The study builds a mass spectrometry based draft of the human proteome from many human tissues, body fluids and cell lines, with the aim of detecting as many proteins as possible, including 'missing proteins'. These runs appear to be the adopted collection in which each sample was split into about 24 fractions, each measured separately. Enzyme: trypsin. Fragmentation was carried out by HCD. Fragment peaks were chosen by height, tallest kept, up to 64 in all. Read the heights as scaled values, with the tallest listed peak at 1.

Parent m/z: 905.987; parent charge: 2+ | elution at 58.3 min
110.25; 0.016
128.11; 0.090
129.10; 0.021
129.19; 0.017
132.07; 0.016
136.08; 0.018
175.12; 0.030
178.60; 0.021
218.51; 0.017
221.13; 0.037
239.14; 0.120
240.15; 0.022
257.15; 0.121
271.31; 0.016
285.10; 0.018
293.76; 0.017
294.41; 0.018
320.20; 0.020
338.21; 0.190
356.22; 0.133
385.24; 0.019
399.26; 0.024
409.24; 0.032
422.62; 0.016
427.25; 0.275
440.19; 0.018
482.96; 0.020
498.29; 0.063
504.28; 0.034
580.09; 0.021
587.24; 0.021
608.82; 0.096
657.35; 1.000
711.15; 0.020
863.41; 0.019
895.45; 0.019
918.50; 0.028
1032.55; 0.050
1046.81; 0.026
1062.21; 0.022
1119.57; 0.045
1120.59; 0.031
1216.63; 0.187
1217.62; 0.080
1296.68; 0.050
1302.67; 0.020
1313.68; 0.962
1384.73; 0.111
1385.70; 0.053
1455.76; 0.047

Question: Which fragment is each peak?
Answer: 175.12 y1 +R, 504.28 y4 +SIE, 918.50 y8, 1032.55 y10 +GG, 1119.57 y11 +S, 1216.63 y12 +P, 608.82 y12^2+, 1313.68 y13 +P, 657.35 y13^2+, 1384.73 y14 +A, 1455.76 y15 +A, 257.15 b2 +(ac)-LT, 356.22 b3 +V, 427.25 b4 +A, 498.29 b5 +A, 239.14 b2-H2O, 338.21 b3-H2O, 409.24 b4-H2O, 128.11 a1

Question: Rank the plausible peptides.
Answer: (ac)-LTVAAPPSGGPGFLSIER
Chance of being right: 0.99
Other candidates: nothing close